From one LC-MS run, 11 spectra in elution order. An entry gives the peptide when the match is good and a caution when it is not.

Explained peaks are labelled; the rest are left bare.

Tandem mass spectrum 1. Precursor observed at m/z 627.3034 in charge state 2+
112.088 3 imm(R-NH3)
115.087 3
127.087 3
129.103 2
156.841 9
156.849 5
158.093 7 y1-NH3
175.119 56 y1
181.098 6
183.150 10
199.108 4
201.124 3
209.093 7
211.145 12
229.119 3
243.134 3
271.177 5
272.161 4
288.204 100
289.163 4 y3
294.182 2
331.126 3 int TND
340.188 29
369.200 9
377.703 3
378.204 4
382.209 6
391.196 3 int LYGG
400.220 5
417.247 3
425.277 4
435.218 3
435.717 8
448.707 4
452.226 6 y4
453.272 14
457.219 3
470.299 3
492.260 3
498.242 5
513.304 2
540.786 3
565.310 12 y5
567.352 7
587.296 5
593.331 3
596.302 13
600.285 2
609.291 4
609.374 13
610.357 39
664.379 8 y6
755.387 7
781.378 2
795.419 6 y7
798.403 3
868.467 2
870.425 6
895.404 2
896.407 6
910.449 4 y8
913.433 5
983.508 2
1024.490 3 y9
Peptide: GATNDMVLYGGR
Estimated probability: 99%

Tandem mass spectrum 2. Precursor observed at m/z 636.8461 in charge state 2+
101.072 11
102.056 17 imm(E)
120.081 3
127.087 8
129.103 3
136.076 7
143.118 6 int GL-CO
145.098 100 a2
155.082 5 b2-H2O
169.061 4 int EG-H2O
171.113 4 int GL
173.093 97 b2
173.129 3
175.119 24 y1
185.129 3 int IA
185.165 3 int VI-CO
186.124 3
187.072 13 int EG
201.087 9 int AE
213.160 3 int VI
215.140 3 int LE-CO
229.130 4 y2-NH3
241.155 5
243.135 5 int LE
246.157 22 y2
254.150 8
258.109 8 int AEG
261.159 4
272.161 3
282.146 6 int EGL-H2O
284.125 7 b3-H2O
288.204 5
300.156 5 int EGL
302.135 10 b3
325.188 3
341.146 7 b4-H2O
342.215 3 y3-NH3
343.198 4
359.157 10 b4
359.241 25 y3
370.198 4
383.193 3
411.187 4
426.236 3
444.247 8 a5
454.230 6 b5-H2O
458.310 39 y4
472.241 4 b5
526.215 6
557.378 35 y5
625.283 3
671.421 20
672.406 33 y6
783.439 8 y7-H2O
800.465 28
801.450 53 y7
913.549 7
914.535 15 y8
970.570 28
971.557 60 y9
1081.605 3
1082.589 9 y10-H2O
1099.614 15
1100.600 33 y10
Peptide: TAEGLEN[Deamidated]VVIAR
Estimated probability: 98%

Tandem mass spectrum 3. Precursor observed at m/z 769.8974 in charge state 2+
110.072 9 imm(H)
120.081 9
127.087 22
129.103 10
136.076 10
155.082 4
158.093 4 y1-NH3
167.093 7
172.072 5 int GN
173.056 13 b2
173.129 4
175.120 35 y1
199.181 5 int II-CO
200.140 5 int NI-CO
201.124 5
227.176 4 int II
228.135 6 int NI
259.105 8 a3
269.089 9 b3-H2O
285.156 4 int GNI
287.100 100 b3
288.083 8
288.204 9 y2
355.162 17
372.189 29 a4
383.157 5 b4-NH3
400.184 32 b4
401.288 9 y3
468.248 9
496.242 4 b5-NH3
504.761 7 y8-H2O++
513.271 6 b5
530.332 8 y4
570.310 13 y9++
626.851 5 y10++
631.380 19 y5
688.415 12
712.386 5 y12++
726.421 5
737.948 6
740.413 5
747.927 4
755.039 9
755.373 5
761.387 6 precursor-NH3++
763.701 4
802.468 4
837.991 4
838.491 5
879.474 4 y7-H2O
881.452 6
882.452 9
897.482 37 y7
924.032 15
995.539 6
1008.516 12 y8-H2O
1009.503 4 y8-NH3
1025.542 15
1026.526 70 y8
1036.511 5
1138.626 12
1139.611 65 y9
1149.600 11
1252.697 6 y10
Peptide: N[Deamidated]GNIIEEHTEILR
Estimated probability: 95%

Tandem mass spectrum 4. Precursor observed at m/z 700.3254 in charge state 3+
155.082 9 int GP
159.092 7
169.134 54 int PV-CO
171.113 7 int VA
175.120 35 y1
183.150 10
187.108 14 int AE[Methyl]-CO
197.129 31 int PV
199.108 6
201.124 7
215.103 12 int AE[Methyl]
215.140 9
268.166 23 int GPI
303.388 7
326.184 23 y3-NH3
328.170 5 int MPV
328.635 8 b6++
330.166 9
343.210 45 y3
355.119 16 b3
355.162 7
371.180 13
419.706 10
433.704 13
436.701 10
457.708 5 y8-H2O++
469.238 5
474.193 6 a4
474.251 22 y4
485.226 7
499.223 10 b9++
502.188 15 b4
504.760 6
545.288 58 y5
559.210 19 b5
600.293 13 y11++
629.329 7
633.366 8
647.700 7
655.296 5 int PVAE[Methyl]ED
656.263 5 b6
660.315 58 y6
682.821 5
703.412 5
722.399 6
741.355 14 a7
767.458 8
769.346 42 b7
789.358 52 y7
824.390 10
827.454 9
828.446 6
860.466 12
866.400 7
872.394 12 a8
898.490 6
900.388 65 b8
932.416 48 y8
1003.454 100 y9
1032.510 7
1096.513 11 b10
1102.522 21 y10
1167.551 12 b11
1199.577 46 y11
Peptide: GC[Carbamidomethyl]HFGPIMPVAE[Methyl]EDAMPAR
Estimated probability: 90%

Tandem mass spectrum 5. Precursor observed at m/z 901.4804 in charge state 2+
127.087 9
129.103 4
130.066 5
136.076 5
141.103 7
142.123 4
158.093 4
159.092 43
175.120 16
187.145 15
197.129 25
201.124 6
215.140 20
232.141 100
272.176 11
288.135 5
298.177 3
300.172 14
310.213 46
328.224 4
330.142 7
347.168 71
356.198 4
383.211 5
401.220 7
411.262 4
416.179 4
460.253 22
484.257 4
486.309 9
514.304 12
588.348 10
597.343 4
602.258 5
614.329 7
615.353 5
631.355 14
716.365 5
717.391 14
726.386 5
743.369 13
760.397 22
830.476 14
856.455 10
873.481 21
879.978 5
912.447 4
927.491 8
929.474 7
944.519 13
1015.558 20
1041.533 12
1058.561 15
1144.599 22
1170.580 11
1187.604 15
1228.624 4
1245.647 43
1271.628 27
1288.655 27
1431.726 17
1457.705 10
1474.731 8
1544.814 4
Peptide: no confident match

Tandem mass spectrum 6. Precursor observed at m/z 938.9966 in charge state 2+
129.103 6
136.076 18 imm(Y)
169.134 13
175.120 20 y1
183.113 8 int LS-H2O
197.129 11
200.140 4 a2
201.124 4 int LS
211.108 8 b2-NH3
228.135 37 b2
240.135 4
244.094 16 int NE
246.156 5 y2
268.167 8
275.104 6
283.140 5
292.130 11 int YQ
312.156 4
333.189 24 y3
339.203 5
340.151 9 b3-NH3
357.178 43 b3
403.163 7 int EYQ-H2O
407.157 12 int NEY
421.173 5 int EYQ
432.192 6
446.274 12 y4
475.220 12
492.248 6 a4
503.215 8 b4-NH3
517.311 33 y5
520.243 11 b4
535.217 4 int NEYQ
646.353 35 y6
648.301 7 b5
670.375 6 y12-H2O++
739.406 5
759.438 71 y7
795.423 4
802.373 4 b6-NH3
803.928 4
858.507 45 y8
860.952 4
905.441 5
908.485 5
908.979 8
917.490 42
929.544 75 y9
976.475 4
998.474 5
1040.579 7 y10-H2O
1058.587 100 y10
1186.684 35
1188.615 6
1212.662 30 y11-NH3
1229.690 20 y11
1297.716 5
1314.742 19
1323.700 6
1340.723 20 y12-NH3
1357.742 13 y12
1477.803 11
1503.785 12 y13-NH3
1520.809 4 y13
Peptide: LNEYQK[Carbamyl]EAVLEALSAR
Estimated probability: 90%

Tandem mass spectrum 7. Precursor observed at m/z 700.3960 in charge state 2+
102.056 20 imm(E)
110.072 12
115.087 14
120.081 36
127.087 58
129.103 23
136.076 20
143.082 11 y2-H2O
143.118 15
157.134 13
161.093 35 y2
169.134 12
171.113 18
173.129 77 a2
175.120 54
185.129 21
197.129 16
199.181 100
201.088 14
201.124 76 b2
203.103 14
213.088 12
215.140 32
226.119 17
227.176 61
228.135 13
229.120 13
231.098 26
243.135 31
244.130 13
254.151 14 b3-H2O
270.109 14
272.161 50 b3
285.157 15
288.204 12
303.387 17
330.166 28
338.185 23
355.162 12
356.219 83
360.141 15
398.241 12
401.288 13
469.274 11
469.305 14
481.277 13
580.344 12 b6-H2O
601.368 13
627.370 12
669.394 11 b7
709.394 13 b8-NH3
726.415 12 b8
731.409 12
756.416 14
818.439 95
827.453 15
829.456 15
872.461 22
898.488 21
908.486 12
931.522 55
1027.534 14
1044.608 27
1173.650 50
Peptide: TVAVNLAGIEGTLAA
Estimated probability: 75%

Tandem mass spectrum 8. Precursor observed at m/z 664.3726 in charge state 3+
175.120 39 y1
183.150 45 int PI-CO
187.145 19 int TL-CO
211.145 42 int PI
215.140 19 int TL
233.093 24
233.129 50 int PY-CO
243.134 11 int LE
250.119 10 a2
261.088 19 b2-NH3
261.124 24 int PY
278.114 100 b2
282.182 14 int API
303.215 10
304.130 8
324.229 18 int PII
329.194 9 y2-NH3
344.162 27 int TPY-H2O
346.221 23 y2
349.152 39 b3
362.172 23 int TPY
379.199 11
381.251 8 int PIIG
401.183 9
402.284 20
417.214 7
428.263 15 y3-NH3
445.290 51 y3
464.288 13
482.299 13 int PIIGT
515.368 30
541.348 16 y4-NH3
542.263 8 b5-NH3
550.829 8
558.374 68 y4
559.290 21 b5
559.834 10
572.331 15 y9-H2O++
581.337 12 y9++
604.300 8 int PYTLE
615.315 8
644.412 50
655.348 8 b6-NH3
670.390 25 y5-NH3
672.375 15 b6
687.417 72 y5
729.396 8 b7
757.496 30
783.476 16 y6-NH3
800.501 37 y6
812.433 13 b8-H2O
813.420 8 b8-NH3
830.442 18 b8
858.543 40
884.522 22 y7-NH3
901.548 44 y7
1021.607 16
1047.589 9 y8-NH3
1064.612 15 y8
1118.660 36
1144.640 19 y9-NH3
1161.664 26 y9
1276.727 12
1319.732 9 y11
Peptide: YNAPIIGTPYTLELVK[Carbamyl]R
Estimated probability: 90%

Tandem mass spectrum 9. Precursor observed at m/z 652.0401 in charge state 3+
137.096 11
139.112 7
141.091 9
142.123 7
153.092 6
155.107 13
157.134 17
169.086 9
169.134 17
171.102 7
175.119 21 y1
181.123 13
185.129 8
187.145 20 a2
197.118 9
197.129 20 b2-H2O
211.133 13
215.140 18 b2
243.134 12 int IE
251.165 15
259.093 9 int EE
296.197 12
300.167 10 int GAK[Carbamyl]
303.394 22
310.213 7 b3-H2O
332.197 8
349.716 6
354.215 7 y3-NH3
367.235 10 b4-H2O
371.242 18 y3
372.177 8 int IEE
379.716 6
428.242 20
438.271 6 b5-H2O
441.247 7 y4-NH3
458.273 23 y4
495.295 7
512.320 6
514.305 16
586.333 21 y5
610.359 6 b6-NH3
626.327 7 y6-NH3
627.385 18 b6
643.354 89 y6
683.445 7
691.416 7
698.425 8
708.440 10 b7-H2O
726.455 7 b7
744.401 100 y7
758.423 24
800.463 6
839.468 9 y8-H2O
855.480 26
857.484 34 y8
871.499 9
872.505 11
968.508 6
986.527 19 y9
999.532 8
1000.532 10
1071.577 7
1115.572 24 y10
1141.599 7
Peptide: LTIGAK[Carbamyl]VIEELTGQSPVR
Estimated probability: 90%

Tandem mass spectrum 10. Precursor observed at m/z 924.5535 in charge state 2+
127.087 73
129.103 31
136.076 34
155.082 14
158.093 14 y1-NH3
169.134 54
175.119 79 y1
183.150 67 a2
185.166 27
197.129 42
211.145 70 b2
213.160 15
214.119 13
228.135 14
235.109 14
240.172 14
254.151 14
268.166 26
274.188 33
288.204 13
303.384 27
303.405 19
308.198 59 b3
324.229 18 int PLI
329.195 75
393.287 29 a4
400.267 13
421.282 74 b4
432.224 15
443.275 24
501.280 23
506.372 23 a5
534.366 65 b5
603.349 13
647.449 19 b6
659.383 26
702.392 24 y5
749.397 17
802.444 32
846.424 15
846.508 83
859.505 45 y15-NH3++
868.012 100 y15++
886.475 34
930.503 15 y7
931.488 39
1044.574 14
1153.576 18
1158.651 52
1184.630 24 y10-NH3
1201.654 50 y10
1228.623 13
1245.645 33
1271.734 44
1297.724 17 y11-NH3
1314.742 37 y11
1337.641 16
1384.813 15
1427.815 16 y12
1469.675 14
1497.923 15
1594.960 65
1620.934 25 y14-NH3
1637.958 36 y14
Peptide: IPPLILGTILDKVNE[Carbamidomethyl]R
Estimated probability: 35%
Alternatives: IPPLILGTILDK[Carbamidomethyl]VNER - 35%
Positional isomers that this scan does not fully resolve.

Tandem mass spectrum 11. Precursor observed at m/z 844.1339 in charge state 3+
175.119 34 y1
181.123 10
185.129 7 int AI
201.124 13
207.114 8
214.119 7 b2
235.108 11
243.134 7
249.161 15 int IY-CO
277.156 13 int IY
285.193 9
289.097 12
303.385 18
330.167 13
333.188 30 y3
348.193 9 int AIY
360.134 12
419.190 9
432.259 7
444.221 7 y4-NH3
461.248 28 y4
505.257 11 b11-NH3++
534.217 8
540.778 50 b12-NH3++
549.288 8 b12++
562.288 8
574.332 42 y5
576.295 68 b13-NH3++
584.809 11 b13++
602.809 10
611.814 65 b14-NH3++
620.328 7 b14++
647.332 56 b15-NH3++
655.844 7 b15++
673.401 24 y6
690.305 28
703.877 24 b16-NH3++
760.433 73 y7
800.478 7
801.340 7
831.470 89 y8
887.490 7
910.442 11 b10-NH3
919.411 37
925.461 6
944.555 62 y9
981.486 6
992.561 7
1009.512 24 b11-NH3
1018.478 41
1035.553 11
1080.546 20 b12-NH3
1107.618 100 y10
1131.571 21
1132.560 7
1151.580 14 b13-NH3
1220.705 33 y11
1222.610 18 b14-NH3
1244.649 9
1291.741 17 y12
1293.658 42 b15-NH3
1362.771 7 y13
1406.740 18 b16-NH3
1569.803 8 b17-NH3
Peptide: [Carbamyl]-GLTSGRGPTGVAAAAIYIASVLQGTR
Estimated probability: 90%

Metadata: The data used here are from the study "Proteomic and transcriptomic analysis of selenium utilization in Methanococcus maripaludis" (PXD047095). The biological source of the sample is Methanococcus maripaludis. Recorded for this sample: strain: JJ (DSM 2067); genome: CP026606; material: cells; medium: McSe medium. The protein sample was treated with trypsin for digestion. Note that the data were acquired on Q Exactive with HCD fragmentation.